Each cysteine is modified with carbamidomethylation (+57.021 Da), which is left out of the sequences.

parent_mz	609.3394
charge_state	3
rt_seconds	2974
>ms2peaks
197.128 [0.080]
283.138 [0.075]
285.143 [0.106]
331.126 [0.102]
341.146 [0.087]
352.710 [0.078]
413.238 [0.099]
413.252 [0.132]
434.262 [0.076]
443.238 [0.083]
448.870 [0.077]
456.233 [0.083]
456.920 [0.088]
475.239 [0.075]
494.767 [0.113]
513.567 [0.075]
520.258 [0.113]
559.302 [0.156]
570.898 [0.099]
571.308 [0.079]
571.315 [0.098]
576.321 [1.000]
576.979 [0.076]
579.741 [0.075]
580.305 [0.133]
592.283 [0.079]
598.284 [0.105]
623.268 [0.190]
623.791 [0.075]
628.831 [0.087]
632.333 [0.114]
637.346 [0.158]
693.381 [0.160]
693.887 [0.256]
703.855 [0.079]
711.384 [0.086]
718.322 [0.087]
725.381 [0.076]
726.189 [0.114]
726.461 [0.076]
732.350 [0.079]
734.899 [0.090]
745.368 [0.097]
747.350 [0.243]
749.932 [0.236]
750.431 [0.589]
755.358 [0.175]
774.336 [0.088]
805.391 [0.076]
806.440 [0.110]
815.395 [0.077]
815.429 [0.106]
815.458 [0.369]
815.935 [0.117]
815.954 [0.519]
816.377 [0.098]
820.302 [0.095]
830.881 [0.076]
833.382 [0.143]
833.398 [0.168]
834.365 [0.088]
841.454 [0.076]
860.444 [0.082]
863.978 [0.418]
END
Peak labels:
m/z 632.33: y5
m/z 747.35: y6
m/z 860.44: y7
m/z 494.77: y8(2+)
m/z 580.31: y10(2+)
m/z 693.38: y12(2+)
m/z 749.93: y13(2+)
m/z 815.46: y14(2+)
m/z 863.98: y15(2+)
m/z 576.32: y15(3+)
m/z 197.13: b2
m/z 806.44: y14-H2O(2+)
m/z 413.25: int IGNK
m/z 693.89: y12(2+) isotope
m/z 815.95: y14(2+) isotope
Rank 1: VPMILIGNKIDLEENK, 99%
Modifications: none | Elemental formula: C81H140N20O25S | Calculated monoisotopic mass: 1825.0019 Da | Bond coverage: 9 of 15 | Organism: Candidatus Lokiarchaeum | Neutral mass: 1824.996 Da | Stretches of unproven order: G7-N8, L12-K16

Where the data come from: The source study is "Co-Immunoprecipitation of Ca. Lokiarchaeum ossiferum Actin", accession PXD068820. Source species: Candidatus Lokiarchaeum ossiferum. Experimental condition: material: formaldehyde-crosslinked cell lysate; treatment: IgG beads (control); extract: immunoprecipitation, on-bead digest. Enzyme used for proteolysis: trypsin. For these measurements the instrument was timsTOF HT.